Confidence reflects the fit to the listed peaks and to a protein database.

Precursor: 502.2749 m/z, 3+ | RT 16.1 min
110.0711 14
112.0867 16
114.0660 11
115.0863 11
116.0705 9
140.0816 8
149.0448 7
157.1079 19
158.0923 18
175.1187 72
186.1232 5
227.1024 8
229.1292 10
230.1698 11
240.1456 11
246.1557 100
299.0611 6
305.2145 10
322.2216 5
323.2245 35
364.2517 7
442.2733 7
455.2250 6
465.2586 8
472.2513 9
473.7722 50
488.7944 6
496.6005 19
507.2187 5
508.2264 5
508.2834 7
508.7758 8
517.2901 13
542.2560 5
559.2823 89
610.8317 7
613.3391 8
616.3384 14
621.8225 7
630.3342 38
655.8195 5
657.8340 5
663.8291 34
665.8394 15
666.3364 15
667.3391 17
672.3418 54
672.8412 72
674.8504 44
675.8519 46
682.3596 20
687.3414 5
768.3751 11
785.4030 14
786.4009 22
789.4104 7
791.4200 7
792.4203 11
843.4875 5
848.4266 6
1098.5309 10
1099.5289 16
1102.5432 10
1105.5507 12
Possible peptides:
1. RQGK(tmtpro)GDSPEAR (very high, 99%)
Mods: a TMTpro tag on K4
Chemical formula: C55[13C]7H106N20[15N]2O21
Precursor mass error: -3.3 ppm
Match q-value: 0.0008
Species: Homo sapiens
Measured neutral mass: 1503.803 Da
Fragment assignments:
110.0711 14 unassigned
112.0867 16 immonium R-NH3
114.0660 11 unassigned
115.0863 11 unassigned
116.0705 9 unassigned
140.0816 8 unassigned
149.0448 7 unassigned
157.1079 19 y1-H2O
158.0923 18 y1-NH3
175.1187 72 y1
186.1232 5 unassigned
227.1024 8 PE internal
229.1292 10 y2-NH3
230.1698 11 unassigned
240.1456 11 unassigned
246.1557 100 y2
299.0611 6 unassigned
305.2145 10 tag ion
322.2216 5 unassigned
323.2245 35 unassigned
364.2517 7 unassigned
442.2733 7 unassigned
455.2250 6 y4-NH3
465.2586 8 b6-NH3^2
472.2513 9 y4
473.7722 50 b6^2
488.7944 6 unassigned
496.6005 19 prec-NH3^3
507.2187 5 unassigned
508.2264 5 unassigned
508.2834 7 b7-H2O^2
508.7758 8 b7-NH3^2
517.2901 13 b7^2
542.2560 5 y5-NH3
559.2823 89 y5
610.8317 7 y9^2
613.3391 8 unassigned
616.3384 14 unassigned
621.8225 7 b9-NH3^2
630.3342 38 b9^2
655.8195 5 unassigned
657.8340 5 unassigned
663.8291 34 unassigned
665.8394 15 unassigned
666.3364 15 unassigned
667.3391 17 unassigned
672.3418 54 unassigned
672.8412 72 unassigned
674.8504 44 unassigned
675.8519 46 unassigned
682.3596 20 unassigned
687.3414 5 unassigned
768.3751 11 unassigned
785.4030 14 unassigned
786.4009 22 unassigned
789.4104 7 unassigned
791.4200 7 unassigned
792.4203 11 unassigned
843.4875 5 unassigned
848.4266 6 unassigned
1098.5309 10 unassigned
1099.5289 16 unassigned
1102.5432 10 unassigned
1105.5507 12 unassigned

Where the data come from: Origin (species): Homo sapiens. Enzyme: trypsin. The measurements used Orbitrap Exploris 480 as the mass spectrometer and HCD for fragmentation.